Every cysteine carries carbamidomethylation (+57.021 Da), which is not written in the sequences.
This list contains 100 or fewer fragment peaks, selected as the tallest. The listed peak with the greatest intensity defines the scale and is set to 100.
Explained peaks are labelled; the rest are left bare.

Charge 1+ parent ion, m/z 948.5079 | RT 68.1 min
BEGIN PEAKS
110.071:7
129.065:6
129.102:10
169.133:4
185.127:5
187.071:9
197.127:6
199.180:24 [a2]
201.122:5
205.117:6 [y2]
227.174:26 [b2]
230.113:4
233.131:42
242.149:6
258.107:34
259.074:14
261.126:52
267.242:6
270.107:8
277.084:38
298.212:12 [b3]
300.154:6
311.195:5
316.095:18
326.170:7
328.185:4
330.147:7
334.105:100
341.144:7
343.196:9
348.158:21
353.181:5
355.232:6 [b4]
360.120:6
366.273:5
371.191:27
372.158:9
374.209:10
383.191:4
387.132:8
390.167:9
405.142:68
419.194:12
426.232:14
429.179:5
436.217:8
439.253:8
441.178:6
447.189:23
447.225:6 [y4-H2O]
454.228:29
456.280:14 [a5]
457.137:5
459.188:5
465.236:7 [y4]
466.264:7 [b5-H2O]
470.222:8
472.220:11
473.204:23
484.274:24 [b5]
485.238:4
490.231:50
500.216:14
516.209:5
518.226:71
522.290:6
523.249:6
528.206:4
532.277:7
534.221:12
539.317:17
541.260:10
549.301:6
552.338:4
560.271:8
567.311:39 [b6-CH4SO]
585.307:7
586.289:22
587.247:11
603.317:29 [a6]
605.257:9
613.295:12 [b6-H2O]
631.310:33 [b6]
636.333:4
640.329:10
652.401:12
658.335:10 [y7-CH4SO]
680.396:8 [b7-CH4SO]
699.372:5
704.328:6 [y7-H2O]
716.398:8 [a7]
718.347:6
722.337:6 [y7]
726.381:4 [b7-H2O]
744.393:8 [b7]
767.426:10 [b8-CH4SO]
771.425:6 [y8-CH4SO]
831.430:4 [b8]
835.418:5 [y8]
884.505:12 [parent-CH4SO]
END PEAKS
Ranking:
  ILAGEM(ox)LSV - probable, 90%
Modifications: oxidation on M6
Molecular formula: C41H73N9O14S
Theoretical neutral mass: 947.4998 Da
Explained intensity: 24%
Bonds covered: 8 of 8
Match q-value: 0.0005
From protein: T-complex protein 1 subunit gamma (CCT3, P49368)
Location: 100-108
Observed mass: 947.501 Da

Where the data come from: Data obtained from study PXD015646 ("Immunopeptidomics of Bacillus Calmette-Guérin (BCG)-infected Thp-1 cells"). Sample details: organism: Homo sapiens infected with Mycobacterium bovis BCG; strain: THP-1; material: macrophage-like cells (PMA-differentiated); treatment: infection with BCG-GFP; extract: HLA class I-bound peptides (W6/32 immunoprecipitation); fraction: pooled even HPLC fractions. The experiment did not involve protease digestion of the sample. Data acquired on Orbitrap Fusion Lumos.